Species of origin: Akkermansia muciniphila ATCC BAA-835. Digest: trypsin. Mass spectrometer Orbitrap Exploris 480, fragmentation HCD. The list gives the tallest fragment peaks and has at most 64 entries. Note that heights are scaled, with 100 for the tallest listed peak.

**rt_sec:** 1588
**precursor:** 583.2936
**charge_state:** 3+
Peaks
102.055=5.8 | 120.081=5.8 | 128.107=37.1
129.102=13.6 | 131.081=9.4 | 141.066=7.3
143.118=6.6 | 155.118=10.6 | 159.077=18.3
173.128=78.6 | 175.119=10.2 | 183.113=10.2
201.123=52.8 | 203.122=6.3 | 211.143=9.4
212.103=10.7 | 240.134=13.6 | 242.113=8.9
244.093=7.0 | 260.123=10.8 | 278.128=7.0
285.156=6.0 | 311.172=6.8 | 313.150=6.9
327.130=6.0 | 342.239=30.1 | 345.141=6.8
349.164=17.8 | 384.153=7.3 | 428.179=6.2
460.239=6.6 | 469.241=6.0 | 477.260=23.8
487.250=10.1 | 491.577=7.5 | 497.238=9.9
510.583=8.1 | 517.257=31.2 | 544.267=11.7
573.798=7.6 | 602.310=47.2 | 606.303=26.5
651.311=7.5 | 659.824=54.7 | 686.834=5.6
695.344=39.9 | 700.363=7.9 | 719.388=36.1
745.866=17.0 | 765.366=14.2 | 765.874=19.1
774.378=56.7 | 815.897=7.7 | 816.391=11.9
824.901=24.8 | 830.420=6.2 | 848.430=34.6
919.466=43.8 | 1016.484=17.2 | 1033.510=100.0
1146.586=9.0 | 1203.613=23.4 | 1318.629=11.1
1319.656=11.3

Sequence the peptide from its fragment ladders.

The precursor, m/z 583.2936 with charge state 3+, has neutral mass 1746.859 Da.

y ladder, starting at 19.018 for water plus a proton, read from the C-terminus:
y1 175.119: +156.101 = R
y2 278.128: +103.009 = C
y3 349.164: +71.036 = A
y4 477.260: +128.096 = K
y5 606.303: +129.043 = E
y6 719.388: +113.085 = L/I
y7 848.430: +129.042 = E
y8 919.466: +71.036 = A
y9 1033.510: +114.044 = N
y10 1146.586: +113.076 = L/I
y11 1203.613: +57.027 = G
Whole peptide (MH+) minus the last y ion: 544.25 = a stretch that the mass alone does not identify

What the steps support is {544.25}GLNAELEKACR; they leave the rest open. Read L as L or I.

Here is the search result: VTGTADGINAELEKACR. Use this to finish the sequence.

544.25 = VTGTAD (calculated 544.249)
Whole peptide: calculated 1746.857 Da, measured 1746.859.

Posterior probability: 0.99
Assigned peaks: {"y9": 1033.51, "a2": 173.13, "y15(2+)": 774.38, "y12(2+)": 659.82, "b2": 201.12, "y11(2+)": 602.31, "y8": 919.47, "y13(2+)": 695.34, "y6": 719.39, "y7": 848.43, "y9(2+)": 517.26, "y5": 606.30, "y16(2+)": 824.90, "y4": 477.26, "y11": 1203.61, "y15-H2O(2+) M+1": 765.87, "internal TG": 159.08, "y3": 349.16, "y9-NH3": 1016.48, "y14(2+)": 745.87, "y15-H2O(2+)": 765.37, "b3-H2O": 240.13, "y16-NH3(2+)": 816.39, "internal TGT": 260.12, "b2-H2O": 183.11, "y1": 175.12, "internal TG-CO": 131.08, "y10": 1146.59, "internal TGT-H2O": 242.11, "b14(2+)": 700.36, "y16-H2O(2+)": 815.90, "y10(2+)": 573.80, "y12-NH3(2+)": 651.31, "internal TG-H2O": 141.07, "internal ADG": 244.09, "y2": 278.13, "internal GTAD": 345.14, "y8(2+)": 460.24, "y7-H2O": 830.42, "internal GIN": 285.16, "Imm-E": 102.06, "y13-NH3(2+)": 686.83}